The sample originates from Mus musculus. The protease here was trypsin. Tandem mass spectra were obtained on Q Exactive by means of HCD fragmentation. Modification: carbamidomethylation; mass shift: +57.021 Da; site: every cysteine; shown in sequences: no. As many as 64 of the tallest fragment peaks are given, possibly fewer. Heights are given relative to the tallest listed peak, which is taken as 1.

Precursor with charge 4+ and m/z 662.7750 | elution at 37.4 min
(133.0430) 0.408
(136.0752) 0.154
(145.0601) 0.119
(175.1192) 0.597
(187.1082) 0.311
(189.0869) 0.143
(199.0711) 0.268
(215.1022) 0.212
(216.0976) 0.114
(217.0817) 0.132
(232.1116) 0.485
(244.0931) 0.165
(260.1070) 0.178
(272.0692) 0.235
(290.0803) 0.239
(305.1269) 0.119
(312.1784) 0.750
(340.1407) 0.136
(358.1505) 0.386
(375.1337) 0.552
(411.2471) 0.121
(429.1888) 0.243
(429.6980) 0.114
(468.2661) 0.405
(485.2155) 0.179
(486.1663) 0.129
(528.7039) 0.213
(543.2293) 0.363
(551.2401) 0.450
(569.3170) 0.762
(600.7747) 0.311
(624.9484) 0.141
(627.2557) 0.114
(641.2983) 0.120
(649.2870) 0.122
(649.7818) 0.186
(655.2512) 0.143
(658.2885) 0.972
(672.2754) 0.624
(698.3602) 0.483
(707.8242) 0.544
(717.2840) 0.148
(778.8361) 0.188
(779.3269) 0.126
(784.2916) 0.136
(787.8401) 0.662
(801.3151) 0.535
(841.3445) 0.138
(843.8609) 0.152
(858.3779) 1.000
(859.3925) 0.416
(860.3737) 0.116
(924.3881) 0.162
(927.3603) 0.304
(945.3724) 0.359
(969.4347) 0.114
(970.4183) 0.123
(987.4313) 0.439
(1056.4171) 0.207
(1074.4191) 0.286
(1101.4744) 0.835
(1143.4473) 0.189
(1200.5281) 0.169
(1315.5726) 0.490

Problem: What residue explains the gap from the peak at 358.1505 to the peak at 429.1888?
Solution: Observed difference: 71.0383. Matching residue: alanine (A). Residue mass: 71.0371.

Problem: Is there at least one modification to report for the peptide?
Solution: No, none to report.

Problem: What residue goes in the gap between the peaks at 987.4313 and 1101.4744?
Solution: The step is 114.0431; asparagine (N) has residue mass 114.0429 and matches it.

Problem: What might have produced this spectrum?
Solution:
1. GYHANEEGSECVDVNECETGVHR [firm]

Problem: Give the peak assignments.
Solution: 133.0430 C(cam) immonium, 136.0752 Y immonium, 145.0601 internal-GS, 175.1192 y1+, 187.1082 internal-VD-CO, 189.0869 internal-SE-CO, 199.0711 internal-SE-H2O, 215.1022 internal-VD, 216.0976 internal-NE-CO, 217.0817 internal-SE, 232.1116 internal-CV-CO, 244.0931 internal-NE, 260.1070 internal-CV, 272.0692 internal-EC-H2O, 290.0803 internal-EC, 312.1784 y2+, 340.1407 b3-H2O+, 358.1505 b3+, 375.1337 internal-CVD, 411.2471 y3+, 429.1888 b4+, 429.6980 y7++, 468.2661 y4+, 485.2155 y8-H2O++, 528.7039 b10-H2O++, 543.2293 b5+, 551.2401 y9++, 569.3170 y5+, 600.7747 y10++, 649.2870 y11-H2O++, 649.7818 y11-NH3++, 655.2512 b6-NH3+, 658.2885 y11++, 672.2754 b6+, 698.3602 y6+, 707.8242 y12++, 778.8361 y13-H2O++, 779.3269 y13-NH3++, 784.2916 b7-NH3+, 787.8401 y13++, 801.3151 b7+, 924.3881 y16++, 927.3603 b9-H2O+, 945.3724 b9+, 987.4313 y8+, 1074.4191 b10+, 1101.4744 y9+, 1315.5726 y11+

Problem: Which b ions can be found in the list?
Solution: b3, b4, b5, b6, b7, b9 and b10.